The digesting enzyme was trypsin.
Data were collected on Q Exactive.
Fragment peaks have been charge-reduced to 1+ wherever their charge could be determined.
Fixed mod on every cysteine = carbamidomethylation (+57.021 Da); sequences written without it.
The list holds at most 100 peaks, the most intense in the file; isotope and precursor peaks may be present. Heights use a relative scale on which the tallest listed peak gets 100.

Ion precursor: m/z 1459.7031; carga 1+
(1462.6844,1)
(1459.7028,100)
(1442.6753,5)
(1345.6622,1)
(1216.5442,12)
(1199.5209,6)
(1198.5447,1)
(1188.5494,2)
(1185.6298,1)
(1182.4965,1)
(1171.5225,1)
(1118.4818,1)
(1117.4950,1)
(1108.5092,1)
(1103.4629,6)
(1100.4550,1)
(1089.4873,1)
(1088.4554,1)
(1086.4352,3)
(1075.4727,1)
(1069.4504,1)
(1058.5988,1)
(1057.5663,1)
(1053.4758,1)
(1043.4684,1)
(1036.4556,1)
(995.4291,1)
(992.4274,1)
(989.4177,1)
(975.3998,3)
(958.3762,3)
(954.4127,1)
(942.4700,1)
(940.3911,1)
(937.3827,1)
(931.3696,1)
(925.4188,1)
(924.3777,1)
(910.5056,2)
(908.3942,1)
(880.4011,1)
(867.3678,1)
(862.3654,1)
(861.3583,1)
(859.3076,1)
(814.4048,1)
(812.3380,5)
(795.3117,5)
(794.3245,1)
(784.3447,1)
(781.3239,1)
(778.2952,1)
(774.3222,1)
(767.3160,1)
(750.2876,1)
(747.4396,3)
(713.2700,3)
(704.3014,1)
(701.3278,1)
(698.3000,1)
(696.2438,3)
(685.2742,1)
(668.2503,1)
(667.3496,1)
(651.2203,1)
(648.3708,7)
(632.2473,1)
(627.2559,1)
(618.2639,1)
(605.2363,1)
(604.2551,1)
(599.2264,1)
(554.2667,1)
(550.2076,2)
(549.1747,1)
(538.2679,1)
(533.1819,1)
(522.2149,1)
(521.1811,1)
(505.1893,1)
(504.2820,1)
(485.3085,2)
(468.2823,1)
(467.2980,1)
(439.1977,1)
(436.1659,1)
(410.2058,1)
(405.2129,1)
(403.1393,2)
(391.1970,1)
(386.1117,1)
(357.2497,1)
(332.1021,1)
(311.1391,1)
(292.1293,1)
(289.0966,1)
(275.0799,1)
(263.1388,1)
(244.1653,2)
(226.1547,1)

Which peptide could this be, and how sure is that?
NCGAFYVYQLPK
Match confidence: 99%

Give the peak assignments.
226.1547 is y2-18, 244.1653 is y2, 263.1388 is YV internal, 275.0799 is b2, 289.0966 is CGA internal, 292.1293 is YQ internal, 311.1391 is FY internal, 332.1021 is b3, 357.2497 is y3, 391.1970 is VYQ internal, 403.1393 is b4, 405.2129 is YQL internal, 410.2058 is FYV internal, 436.1659 is CGAF internal, 439.1977 is GAFY internal, 467.2980 is y4-18, 485.3085 is y4, 504.2820 is VYQL internal, 522.2149 is a5, 550.2076 is b5, 648.3708 is y5, 685.2742 is a6, 696.2438 is b6-17, 713.2700 is b6, 747.4396 is y6, 784.3447 is a7, 794.3245 is b7-18, 795.3117 is b7-17, 812.3380 is b7, 910.5056 is y7, 958.3762 is b8-17, 975.3998 is b8, 1057.5663 is y8, 1075.4727 is a9, 1086.4352 is b9-17, 1103.4629 is b9, 1185.6298 is y10, 1188.5494 is a10, 1198.5447 is b10-18, 1199.5209 is b10-17, 1216.5442 is b10, 1345.6622 is y11, 1442.6753 is prec-17, 1459.7028 is prec

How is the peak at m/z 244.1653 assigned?
The m/z 244.1653 peak is y2, meaning the last 2 residues (PK), charge 1+.